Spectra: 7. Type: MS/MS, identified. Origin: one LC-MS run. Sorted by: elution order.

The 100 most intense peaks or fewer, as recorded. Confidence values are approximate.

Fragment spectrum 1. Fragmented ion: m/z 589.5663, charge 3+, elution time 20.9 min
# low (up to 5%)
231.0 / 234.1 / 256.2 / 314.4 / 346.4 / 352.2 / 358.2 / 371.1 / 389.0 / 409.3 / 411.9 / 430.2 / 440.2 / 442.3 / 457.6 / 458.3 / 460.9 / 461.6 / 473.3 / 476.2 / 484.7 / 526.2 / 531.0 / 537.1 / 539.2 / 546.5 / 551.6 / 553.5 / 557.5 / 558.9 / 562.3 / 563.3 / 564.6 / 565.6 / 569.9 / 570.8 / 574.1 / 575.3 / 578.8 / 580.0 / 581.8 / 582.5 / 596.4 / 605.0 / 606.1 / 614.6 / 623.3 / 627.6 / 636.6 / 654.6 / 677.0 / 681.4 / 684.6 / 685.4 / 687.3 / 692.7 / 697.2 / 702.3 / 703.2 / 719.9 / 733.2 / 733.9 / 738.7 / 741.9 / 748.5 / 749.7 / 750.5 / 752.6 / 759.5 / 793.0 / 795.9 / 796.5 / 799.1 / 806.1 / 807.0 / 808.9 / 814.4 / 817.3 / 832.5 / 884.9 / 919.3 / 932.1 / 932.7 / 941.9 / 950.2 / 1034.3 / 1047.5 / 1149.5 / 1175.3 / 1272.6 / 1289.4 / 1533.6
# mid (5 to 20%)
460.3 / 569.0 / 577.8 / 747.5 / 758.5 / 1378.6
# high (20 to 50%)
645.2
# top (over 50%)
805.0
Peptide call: GTDDSEDDDNKDPESK, 99%
Error: +0.5 ppm | Protein's organism: Nephila pilipes | Order taken from the database: S5-E6, D8-D12, P13-E14, S15-K16
Peak assignments: 234.1 = y2, 460.3 = y4, 570.8 = y15³⁺, 581.8 = y10²⁺, 645.2 = b12-H2O²⁺, 654.6 = b12²⁺, 747.5 = y13²⁺, 758.5 = b14-H2O²⁺, 795.9 = y14-H2O²⁺, 805.0 = y14²⁺, 1047.5 = y9, 1378.6 = y12

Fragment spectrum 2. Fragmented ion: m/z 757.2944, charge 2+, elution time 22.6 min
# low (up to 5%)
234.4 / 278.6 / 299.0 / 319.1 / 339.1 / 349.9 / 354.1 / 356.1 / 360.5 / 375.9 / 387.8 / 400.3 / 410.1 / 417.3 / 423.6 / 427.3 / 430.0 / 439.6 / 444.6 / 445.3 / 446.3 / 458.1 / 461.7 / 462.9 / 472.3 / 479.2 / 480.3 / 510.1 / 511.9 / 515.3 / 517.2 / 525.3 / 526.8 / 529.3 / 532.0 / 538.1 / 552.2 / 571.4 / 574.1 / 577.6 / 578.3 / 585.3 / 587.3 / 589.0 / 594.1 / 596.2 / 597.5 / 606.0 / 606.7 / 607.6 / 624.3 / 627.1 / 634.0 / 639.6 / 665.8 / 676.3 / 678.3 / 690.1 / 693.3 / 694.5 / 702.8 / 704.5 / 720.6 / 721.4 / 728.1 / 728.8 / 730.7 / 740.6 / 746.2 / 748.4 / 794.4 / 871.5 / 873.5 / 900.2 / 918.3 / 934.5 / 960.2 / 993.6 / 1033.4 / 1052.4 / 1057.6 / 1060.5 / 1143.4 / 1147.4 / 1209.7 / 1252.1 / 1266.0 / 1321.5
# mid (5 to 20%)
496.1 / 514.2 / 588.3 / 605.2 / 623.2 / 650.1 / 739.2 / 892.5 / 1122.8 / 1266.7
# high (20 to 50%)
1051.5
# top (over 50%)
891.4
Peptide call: SC(cam)GSAC(cam)PPTC(cam)SSSR, 99%
Error: -0.9 ppm | Order taken from the database: S1-C2, P7-T9, C10-R14
Peak assignments: 445.3 = b5-H2O, 596.2 = y5, 605.2 = b6-H2O, 606.0 = b6-H2O iso1, 623.2 = b6, 624.3 = b6 iso1, 748.4 = precursor-H2O²⁺, 891.4 = y8, 892.5 = y8 iso1, 1033.4 = y9-H2O, 1051.5 = y9, 1052.4 = y9 iso1, 1122.8 = y10, 1209.7 = y11, 1266.7 = y12

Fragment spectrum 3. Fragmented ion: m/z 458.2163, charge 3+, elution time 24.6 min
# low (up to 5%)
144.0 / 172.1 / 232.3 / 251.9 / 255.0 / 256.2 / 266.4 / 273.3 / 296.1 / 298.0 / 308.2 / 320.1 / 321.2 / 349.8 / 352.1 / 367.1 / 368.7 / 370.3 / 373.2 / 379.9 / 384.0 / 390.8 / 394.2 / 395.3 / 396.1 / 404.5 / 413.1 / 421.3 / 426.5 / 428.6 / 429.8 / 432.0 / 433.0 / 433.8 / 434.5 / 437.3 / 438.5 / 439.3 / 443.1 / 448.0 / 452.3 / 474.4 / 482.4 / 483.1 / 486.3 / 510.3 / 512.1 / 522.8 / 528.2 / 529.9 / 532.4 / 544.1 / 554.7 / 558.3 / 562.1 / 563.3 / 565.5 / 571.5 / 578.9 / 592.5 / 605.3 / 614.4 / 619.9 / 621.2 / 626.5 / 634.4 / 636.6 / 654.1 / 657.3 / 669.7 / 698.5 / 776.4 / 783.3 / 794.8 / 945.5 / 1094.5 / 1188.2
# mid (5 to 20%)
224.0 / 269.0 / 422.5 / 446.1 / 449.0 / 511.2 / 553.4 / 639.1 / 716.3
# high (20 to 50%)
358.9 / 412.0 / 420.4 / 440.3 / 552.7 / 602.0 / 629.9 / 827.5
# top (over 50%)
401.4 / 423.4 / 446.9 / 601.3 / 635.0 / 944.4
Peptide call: NGPC(cam)VEPSKC(cam)PK, 99%
Error: -0.3 ppm | Protein's organism: Nephila pilipes | Order taken from the database: P7-K12
Peak assignments: 144.0 = a2, 172.1 = b2, 269.0 = b3, 358.9 = y6²⁺, 401.4 = y10³⁺, 412.0 = b4-NH3 or b8-H2O²⁺, 420.4 = y11³⁺, 423.4 = y7²⁺, 452.3 = precursor-H2O³⁺, 511.2 = b5-NH3, 512.1 = b5-NH3 iso1, 528.2 = b5, 552.7 = y9²⁺, 601.3 = y10²⁺, 629.9 = y11²⁺, 639.1 = b6-H2O, 657.3 = b6, 716.3 = y6, 944.4 = y8, 945.5 = y8 iso1

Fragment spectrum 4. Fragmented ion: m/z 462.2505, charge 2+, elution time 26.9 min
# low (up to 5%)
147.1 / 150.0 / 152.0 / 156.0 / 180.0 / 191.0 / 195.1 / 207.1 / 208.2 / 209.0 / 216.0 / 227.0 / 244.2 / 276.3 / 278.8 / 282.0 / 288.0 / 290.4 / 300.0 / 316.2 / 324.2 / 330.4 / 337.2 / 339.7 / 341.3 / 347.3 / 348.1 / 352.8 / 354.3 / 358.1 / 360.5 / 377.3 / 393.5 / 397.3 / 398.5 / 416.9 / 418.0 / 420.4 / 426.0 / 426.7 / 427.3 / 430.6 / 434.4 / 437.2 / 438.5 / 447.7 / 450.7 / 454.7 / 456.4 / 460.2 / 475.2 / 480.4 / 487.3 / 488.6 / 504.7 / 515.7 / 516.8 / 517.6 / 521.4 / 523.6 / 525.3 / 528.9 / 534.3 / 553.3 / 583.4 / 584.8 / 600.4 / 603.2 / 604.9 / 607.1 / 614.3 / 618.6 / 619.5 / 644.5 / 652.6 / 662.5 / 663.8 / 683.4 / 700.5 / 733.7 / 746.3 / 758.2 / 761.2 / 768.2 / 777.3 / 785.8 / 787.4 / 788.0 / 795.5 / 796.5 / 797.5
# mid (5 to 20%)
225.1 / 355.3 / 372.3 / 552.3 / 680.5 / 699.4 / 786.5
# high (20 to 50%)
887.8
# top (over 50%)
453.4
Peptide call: HSVLDQPK, 99%
Error: -0.8 ppm | Protein's organism: Nephila pilipes | Order taken from the database: L4-D5, P7-K8
Peak assignments: 225.1 = b2, 244.2 = y2, 354.3 = y3-H2O, 355.3 = y3-NH3, 372.3 = y3, 453.4 = precursor-H2O²⁺, 534.3 = b5-H2O, 552.3 = b5, 553.3 = b5 iso1, 600.4 = y5, 680.5 = b6, 699.4 = y6, 700.5 = y6 iso1, 786.5 = y7, 787.4 = y7 iso1

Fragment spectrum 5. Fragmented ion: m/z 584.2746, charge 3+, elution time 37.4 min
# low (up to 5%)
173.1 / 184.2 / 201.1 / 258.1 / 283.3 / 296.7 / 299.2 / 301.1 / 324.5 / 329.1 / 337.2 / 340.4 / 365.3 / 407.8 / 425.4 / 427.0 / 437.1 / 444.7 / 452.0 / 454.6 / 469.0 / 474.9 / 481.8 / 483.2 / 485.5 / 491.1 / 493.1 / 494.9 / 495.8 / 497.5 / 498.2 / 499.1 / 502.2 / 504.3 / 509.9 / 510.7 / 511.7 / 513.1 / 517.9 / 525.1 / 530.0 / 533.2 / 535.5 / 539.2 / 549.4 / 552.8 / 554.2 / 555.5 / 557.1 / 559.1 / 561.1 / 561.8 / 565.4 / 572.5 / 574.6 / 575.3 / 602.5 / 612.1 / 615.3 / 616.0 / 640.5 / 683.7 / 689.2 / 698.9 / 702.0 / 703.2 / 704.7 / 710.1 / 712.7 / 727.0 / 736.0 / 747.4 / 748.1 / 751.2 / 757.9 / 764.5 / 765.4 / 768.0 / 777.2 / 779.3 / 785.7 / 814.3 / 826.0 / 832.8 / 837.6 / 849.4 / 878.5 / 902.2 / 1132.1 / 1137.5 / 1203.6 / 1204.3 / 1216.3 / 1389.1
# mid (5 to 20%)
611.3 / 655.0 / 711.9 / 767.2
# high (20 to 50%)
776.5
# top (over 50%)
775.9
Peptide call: SLGANSGEADAAGDRGFR, 90%
Error: -0.6 ppm | Order taken from the database: G7-R18
Peak assignments: 173.1 = a2, 201.1 = b2, 511.7 = y16-H2O³⁺, 517.9 = y16³⁺, 555.5 = y17³⁺, 611.3 = y12²⁺, 655.0 = y13²⁺, 711.9 = y14²⁺, 747.4 = y15²⁺, 775.9 = y16²⁺

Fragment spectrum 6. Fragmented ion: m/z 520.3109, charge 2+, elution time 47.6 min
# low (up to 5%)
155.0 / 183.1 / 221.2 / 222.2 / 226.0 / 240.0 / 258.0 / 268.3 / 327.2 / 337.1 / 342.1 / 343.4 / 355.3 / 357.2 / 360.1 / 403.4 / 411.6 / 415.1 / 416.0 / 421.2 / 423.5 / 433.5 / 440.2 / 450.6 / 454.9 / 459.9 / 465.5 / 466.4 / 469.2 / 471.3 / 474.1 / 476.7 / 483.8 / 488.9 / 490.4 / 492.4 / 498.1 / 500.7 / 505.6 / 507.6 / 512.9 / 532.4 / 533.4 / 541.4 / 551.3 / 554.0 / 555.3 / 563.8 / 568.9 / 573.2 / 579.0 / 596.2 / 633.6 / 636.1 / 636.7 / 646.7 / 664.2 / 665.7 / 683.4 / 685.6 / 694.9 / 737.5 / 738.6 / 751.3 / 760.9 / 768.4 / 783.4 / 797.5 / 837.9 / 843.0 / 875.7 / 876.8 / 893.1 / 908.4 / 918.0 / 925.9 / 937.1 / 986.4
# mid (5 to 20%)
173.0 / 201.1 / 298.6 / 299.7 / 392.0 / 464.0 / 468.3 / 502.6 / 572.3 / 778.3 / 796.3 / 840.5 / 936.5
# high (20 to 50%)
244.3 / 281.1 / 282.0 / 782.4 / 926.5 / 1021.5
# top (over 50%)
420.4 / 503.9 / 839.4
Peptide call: ISGPITNLPK, 99%
Error: -0.1 ppm | Protein's organism: Nephila pilipes | Order taken from the database: P4-I5, P9-K10
Peak assignments: 173.0 = a2, 201.1 = b2, 240.0 = b3-H2O, 244.3 = y2, 357.2 = y3, 392.0 = y7²⁺, 420.4 = y8²⁺, 464.0 = y9²⁺, 468.3 = b5, 469.2 = b5 iso1, 471.3 = y4, 572.3 = y5, 573.2 = y5 iso1, 778.3 = b8-H2O, 782.4 = y7, 783.4 = y7 iso1, 796.3 = b8, 839.4 = y8, 840.5 = y8 iso1, 908.4 = y9-H2O, 926.5 = y9

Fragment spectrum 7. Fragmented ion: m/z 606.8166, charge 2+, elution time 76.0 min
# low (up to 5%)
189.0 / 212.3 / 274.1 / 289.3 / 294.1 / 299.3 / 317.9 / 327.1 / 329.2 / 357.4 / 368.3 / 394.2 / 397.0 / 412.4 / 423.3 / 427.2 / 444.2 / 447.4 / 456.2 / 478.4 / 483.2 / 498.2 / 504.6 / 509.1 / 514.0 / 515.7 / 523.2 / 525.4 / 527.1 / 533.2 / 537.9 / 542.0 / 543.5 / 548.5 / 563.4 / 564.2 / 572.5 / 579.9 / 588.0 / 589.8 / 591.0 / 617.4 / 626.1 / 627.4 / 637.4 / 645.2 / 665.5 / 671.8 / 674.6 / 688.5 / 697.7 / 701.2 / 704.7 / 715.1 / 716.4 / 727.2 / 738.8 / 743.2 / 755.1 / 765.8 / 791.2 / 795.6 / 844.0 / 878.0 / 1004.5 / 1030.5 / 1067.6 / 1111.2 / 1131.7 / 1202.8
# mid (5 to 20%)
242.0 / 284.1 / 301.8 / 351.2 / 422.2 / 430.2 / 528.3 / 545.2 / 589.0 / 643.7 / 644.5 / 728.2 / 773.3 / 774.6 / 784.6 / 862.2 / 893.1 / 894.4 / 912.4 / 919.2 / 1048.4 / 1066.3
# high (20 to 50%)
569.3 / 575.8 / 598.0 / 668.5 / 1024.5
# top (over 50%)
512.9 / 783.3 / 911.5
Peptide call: TSIQDVFAGFK, 99%
Error: +0.0 ppm | Protein's organism: Nephila pilipes | Order taken from the database: T1-S2
Peak assignments: 189.0 = b2, 284.1 = b3-H2O, 294.1 = y2, 351.2 = y3, 422.2 = y4, 423.3 = y4 iso1, 430.2 = b4, 456.2 = y8²⁺, 512.9 = y9²⁺, 527.1 = b5-H2O, 528.3 = b5-NH3, 545.2 = b5, 569.3 = y5, 598.0 = precursor-H2O²⁺, 668.5 = y6, 773.3 = b7-H2O, 783.3 = y7, 791.2 = b7, 894.4 = y8-NH3, 911.5 = y8, 912.4 = y8 iso1, 1024.5 = y9, 1048.4 = b10-H2O, 1066.3 = b10

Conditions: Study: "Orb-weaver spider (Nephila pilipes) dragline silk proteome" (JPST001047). Species of origin: Nephila pilipes. Sample conditions: material: dragline silk. The digesting enzyme was trypsin. The instrument was LTQ Orbitrap. Low-resolution MS/MS; allow 0.5 m/z on fragment masses.